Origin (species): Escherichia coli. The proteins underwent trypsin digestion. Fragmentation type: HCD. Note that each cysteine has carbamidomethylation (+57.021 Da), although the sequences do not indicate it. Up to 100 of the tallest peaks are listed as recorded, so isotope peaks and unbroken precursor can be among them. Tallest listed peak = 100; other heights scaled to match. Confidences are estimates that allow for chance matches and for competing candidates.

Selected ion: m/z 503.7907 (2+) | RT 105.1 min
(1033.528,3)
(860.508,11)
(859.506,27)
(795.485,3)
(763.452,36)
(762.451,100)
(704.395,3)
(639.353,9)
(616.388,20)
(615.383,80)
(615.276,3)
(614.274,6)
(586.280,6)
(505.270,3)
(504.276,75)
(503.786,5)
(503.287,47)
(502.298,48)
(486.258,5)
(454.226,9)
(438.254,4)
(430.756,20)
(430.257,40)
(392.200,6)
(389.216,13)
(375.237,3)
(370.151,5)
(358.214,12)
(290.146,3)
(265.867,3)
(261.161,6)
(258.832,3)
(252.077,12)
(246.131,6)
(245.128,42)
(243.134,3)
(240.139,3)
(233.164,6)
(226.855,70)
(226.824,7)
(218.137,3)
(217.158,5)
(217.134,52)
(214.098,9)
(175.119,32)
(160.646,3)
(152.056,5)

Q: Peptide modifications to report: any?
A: Modifications to report: none.

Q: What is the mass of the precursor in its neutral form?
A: Multiplying (m/z − 1.00728) by 2 gives a neutral mass of 1005.567 Da.

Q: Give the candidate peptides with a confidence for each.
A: FPFLLVDR
Conf.: 0.99

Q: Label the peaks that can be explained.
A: 175.119 y1, 217.134 a2, 218.137 a2 M+1, 233.164 internal FL-CO, 245.128 b2, 246.131 b2 M+1, 261.161 internal FL, 290.146 y2, 358.214 internal PFL, 389.216 y3, 392.200 b3, 430.257 y7^2, 430.756 y7^2 M+1, 615.383 y5, 616.388 y5 M+1, 762.451 y6, 763.452 y6 M+1, 859.506 y7, 860.508 y7 M+1

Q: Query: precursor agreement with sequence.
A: The error is +2.1 ppm, given a calculated m/z of 503.7897.

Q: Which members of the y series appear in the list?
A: y1, y2, y3, y5, y6 and y7.

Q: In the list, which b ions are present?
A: b2 and b3.

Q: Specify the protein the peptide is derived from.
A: 3-hydroxyacyl-[acyl-carrier-protein] dehydratase FabZ (fabZ, P0A6Q8), residues 21 to 28.